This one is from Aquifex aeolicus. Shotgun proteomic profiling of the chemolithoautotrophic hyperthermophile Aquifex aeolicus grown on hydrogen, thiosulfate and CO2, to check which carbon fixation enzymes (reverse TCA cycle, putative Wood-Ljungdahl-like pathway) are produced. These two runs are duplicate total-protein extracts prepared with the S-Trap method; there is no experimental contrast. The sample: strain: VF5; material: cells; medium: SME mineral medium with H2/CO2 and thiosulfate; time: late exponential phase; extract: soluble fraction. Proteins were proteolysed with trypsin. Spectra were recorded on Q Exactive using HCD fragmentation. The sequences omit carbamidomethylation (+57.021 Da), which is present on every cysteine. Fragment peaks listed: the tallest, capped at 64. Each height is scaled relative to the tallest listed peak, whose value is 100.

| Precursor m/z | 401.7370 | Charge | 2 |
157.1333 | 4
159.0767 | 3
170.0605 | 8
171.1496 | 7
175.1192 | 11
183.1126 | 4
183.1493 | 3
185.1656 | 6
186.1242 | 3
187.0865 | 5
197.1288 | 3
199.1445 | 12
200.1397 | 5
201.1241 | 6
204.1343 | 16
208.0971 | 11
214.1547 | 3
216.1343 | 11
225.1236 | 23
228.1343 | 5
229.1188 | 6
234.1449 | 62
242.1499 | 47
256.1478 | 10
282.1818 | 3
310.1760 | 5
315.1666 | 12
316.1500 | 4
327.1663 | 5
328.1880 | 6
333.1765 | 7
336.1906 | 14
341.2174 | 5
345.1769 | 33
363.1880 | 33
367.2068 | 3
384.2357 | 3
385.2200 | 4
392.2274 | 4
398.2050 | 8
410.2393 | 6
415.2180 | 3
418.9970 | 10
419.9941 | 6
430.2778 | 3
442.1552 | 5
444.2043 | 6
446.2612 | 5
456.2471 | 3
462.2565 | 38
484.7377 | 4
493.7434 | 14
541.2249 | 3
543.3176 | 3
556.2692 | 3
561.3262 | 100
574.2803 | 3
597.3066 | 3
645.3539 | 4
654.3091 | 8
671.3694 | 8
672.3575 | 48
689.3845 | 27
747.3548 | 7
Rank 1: LQVVESK
Confidence: tentative, 50%
Other candidates: IQVVESK (tentative, 50%)
Fragment assignments (top candidate): 171.1496 VV-CO internal; 199.1445 VV internal; 200.1397 QV-CO internal; 201.1241 VE-CO internal; 214.1547 a2; 216.1343 y2-H2O; 225.1236 b2-NH3; 228.1343 QV internal; 229.1188 VE internal; 234.1449 y2; 242.1499 b2; 310.1760 VVE-H2O internal; 316.1500 VES internal; 328.1880 VVE internal; 336.1906 y6-H2O²⁺; 341.2174 b3; 345.1769 y3-H2O; 363.1880 y3; 415.2180 VVES internal; 456.2471 QVVE internal; 462.2565 y4; 543.3176 y5-H2O; 561.3262 y5; 671.3694 y6-H2O; 672.3575 y6-NH3; 689.3845 y6